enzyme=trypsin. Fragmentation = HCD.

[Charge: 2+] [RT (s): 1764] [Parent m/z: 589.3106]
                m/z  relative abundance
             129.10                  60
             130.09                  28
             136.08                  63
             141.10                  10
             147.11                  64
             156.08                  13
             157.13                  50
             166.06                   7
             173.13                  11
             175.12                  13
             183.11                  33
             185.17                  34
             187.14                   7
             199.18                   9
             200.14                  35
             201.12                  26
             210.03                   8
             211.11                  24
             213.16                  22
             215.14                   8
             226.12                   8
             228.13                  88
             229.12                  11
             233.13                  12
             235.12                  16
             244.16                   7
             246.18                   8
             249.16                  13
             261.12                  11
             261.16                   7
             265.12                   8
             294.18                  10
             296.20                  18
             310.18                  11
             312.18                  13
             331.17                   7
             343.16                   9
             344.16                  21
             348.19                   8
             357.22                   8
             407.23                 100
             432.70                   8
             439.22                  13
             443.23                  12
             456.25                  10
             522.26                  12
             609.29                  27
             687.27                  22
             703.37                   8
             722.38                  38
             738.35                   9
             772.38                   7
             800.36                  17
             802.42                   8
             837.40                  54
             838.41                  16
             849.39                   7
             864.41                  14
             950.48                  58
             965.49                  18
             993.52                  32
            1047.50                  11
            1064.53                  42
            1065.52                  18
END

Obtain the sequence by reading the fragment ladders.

Precursor m/z = 589.3106, charge = 2+, neutral mass = 1176.607 Da.

y ladder from the C-terminus, baseline water + proton = 19.018:
y1 147.11: +128.09 = K
y2 310.18: +163.07 = Y
y3 407.23: +97.05 = P
y5 609.29: +202.06 = perhaps A + M, or D + S (order unknown)
y6 722.38: +113.09 = L/I
y7 837.40: +115.02 = D
y8 950.48: +113.08 = L/I
y9 1064.53: +114.05 = N
Gap from the last y ion to MH+: 113.08 = L/I

b-ion ladder, read starting at the N-terminus, from a single proton (1.007):
b2 228.13: +227.12 = perhaps A + R, or L/I + N, or Q + V (order unknown)
b4 456.25: +228.12 = perhaps D + L/I, or E + V (order unknown)

What the steps support is LNLDL[gap 202.06]PYK; they leave the rest open. Read L as L or I.

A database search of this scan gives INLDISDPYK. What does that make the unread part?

202.06 Da is SD, whose residues add up to 202.059.
Calculated mass 1176.603 Da; observed 1176.607 Da.

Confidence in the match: confident, 99%
Annotated peaks:
m/z 407.23: y3
m/z 228.13: b2
m/z 147.11: y1
m/z 136.08: imm Y
m/z 129.10: y1-18
m/z 950.48: y8
m/z 837.40: y7
m/z 1064.53: y9
m/z 722.38: y6
m/z 200.14: a2
m/z 183.11: int(IS-18)
m/z 130.09: y1-17
m/z 609.29: y5
m/z 201.12: int(IS)
m/z 211.11: b2-17
m/z 439.22: b4-17
m/z 233.13: int(PY-28)
m/z 1047.50: y9-17
m/z 229.12: int(LD)
m/z 310.18: y2
m/z 261.12: int(PY)
m/z 173.13: int(IS-28)
m/z 456.25: b4
m/z 343.16: int(NLD)